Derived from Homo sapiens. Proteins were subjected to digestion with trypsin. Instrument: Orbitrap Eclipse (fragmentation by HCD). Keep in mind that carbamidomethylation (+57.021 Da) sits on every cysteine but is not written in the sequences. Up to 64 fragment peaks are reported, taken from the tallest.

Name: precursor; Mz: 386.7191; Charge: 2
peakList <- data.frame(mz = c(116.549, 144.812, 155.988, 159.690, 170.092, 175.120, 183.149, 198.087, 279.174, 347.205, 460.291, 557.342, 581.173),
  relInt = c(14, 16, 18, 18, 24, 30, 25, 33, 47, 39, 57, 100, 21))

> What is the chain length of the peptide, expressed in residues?
A total of 7 residues.

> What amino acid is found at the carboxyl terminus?
Arginine (R)

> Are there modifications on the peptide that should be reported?
Nope.

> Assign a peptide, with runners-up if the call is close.
QSPLATR - 99%

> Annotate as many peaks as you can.
557.342	y5
460.291	y4
279.174	y5^2
347.205	y3
198.087	b2-18
175.120	y1